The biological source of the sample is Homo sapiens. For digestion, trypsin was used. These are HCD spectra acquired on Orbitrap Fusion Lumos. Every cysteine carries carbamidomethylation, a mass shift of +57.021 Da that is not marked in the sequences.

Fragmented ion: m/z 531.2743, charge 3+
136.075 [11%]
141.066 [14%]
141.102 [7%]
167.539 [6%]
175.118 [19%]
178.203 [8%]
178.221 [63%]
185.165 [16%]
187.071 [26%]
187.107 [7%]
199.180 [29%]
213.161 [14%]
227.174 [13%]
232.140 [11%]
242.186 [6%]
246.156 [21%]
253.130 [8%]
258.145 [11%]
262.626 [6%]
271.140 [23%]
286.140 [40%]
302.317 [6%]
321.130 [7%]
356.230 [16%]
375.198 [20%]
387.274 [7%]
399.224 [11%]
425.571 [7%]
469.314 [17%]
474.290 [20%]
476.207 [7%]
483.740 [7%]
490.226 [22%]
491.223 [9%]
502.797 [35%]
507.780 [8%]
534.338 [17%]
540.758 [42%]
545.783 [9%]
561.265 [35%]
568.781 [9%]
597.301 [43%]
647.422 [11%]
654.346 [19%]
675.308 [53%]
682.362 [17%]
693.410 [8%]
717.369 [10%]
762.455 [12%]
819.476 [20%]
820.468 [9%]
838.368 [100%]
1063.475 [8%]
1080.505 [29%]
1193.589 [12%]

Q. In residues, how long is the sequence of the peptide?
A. Number of residues: 13.

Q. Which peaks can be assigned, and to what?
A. y1+ +R 175.118; y2+ +A 246.156; y3+ +E 375.198; y4+ +D 490.226; y5+ +A 561.265; y6+ +N 675.308; y7+ +Y 838.368; y8+ +K(gg) 1080.505; y8++ 540.758; y9+ +L 1193.589; y9++ 597.301; b2+ +AD 187.071; b3+ +V 286.140; b4+ +I 399.224; y8-NH3+ 1063.475; a3+ 258.145; int VI-CO 185.165; int IL-CO 199.180; int VI 213.161; int IL 227.174; int LK(gg) 356.230; int ILK(gg) 469.314; immonium Y 136.075

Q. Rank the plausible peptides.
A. ADVILK(gg)YNADEAR, very high

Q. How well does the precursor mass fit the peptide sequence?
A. Expected m/z 531.2740; deviation +0.6 ppm.

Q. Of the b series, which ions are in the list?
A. b2, b3 and b4.

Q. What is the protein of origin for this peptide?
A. Eukaryotic translation initiation factor 1A, Y-chromosomal (EIF1AY, O14602), residues 89 to 101 (other genes whose proteins hold it: 1).

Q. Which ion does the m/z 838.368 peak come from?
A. The peak at m/z 838.368 is the ion y7+, which here means the last 7 residues (YNADEAR), charge 1+.